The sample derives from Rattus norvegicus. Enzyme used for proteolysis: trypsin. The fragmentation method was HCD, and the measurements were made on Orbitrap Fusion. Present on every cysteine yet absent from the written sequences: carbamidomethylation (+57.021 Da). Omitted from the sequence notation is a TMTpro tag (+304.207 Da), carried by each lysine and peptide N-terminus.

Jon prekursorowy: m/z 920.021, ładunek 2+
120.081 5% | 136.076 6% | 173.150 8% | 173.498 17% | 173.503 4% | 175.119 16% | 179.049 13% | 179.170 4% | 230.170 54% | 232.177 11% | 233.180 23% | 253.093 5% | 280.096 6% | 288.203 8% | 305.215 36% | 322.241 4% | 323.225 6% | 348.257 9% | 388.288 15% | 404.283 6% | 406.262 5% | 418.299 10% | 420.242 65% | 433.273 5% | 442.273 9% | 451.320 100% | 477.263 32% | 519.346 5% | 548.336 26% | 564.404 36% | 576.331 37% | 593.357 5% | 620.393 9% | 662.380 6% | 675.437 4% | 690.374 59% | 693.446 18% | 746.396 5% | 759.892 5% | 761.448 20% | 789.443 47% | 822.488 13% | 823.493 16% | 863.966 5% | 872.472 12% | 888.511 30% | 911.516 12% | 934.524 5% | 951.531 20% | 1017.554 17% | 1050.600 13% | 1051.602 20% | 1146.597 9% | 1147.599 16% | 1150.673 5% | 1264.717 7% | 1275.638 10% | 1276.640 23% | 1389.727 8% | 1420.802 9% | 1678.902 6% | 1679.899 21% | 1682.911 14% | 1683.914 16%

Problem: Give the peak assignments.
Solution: whole tag at 305.215 | b1 at 420.242 | y1 at 451.320 | b2 at 477.263 | a3 at 548.336 | y2 at 564.404 | b3 at 576.331 | a4 at 662.380 | y3-H2O at 675.437 | b4 at 690.374 | y3 at 693.446 | a5 at 761.448 | b5 at 789.443 | y4 at 822.488 | b6 at 888.511 | precursor-NH3++ at 911.516 | y5 at 951.531 | b7 at 1017.554 | y6 at 1050.600 | b8 at 1146.597 | b9 at 1275.638

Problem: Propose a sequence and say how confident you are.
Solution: {"DGVNVVEEEIK": 0.99}

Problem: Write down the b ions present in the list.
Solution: b1, b2, b3, b4, b5, b6, b7, b8 and b9.